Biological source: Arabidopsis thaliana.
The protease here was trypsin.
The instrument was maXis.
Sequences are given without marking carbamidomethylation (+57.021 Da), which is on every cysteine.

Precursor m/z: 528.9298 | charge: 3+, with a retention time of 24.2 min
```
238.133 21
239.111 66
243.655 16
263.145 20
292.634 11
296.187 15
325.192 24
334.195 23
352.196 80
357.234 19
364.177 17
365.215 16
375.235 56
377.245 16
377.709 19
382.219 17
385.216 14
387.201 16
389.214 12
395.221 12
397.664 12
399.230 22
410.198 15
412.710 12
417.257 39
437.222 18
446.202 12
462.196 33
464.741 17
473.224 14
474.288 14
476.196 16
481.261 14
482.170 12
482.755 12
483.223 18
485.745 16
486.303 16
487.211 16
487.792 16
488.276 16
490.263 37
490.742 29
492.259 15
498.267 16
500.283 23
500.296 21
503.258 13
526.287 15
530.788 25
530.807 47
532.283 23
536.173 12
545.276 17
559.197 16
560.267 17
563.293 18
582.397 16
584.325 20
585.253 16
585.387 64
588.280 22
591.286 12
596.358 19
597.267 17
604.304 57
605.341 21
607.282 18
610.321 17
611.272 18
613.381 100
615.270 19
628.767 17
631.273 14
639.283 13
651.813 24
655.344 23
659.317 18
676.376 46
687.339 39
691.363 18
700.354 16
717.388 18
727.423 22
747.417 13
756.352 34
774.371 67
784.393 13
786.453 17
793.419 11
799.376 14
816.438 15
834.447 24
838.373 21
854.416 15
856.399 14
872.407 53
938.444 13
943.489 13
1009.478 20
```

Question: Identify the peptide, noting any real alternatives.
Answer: THIPVGAASM[Oxidation]NDISR
How sure: 99%

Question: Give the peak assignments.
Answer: y3 = 375.235, y4 = 490.263, y5 = 604.304, y7 = 838.373, b2 = 239.111, b3 = 352.196, b6 = 605.341, b7 = 676.376, b8 = 747.417, b9 = 834.447, y6-CH4SO = 687.339, y7-CH4SO = 774.371, y8-H2O^2 = 446.202, y11-NH3^2 = 560.267, b9-H2O = 816.438, b12-NH3^2 = 597.267

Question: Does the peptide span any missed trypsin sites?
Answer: No missed cleavages.

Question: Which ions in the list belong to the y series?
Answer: y3, y4, y5 and y7.

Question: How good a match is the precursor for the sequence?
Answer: The calculated m/z equals 528.9315; accordingly, the error equals -3.2 ppm.